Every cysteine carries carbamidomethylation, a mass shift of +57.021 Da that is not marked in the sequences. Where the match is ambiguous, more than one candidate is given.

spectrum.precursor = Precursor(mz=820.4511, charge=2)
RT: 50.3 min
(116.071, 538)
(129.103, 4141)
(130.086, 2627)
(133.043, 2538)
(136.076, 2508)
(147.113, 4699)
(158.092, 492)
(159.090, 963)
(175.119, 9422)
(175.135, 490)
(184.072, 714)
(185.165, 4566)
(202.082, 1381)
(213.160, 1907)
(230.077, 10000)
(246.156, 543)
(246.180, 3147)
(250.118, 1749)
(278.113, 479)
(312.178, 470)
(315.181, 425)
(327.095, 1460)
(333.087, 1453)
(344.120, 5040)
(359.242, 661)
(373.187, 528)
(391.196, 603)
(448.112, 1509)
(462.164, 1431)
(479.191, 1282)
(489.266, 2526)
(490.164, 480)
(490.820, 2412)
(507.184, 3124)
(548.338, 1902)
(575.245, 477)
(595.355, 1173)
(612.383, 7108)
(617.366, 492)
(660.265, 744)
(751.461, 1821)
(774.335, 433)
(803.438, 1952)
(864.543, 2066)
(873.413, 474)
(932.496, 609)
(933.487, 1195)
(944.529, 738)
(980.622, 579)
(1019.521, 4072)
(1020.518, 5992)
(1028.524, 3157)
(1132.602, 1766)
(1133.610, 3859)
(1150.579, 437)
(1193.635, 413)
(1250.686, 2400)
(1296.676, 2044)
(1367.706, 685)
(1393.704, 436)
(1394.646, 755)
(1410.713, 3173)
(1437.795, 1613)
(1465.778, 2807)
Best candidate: LVCGDDVLRPGVLAR (almost certain)
Elemental formula: C70H122N22O21S
Monoisotopic mass: 1638.8876 Da
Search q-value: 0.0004
Precursor neutral mass: 1638.888 Da
Order taken from the database: L1-V2, G4-D5, V7-R9, P10-V12
Peak identities:
(116.071, 538) n/a
(129.103, 4141) n/a
(130.086, 2627) n/a
(133.043, 2538) immonium C(cam)
(136.076, 2508) n/a
(147.113, 4699) n/a
(158.092, 492) y1-NH3
(159.090, 963) n/a
(175.119, 9422) y1
(175.135, 490) n/a
(184.072, 714) n/a
(185.165, 4566) a2
(202.082, 1381) n/a
(213.160, 1907) b2
(230.077, 10000) n/a
(246.156, 543) y2
(246.180, 3147) n/a
(250.118, 1749) n/a
(278.113, 479) n/a
(312.178, 470) n/a
(315.181, 425) n/a
(327.095, 1460) n/a
(333.087, 1453) internal CGD
(344.120, 5040) n/a
(359.242, 661) y3
(373.187, 528) b3
(391.196, 603) n/a
(448.112, 1509) internal CGDD
(462.164, 1431) n/a
(479.191, 1282) n/a
(489.266, 2526) n/a
(490.164, 480) n/a
(490.820, 2412) y9++
(507.184, 3124) n/a
(548.338, 1902) y10++
(575.245, 477) n/a
(595.355, 1173) y6-NH3
(612.383, 7108) y6
(617.366, 492) n/a
(660.265, 744) b6
(751.461, 1821) y7-NH3
(774.335, 433) n/a
(803.438, 1952) n/a
(864.543, 2066) y8-NH3
(873.413, 474) n/a
(932.496, 609) n/a
(933.487, 1195) n/a
(944.529, 738) n/a
(980.622, 579) y9
(1019.521, 4072) n/a
(1020.518, 5992) n/a
(1028.524, 3157) b9
(1132.602, 1766) n/a
(1133.610, 3859) n/a
(1150.579, 437) n/a
(1193.635, 413) n/a
(1250.686, 2400) y12-NH3
(1296.676, 2044) n/a
(1367.706, 685) n/a
(1393.704, 436) n/a
(1394.646, 755) n/a
(1410.713, 3173) y13-NH3
(1437.795, 1613) a14
(1465.778, 2807) b14
Probable co-eluting peptide: NDNYLSEWKNEVK [z=2] - y1 147.113, b2 230.077, y2 246.180, b3 344.120, y4 489.266, b4 507.184, y5 617.366, y6 803.438, y8 1019.521, y9 1132.602

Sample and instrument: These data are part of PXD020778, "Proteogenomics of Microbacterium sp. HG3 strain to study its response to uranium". Organism of origin: Microbacterium sp. Experimental condition: strain: HG3. Protein cleavage by trypsin. The data come from Q Exactive HF.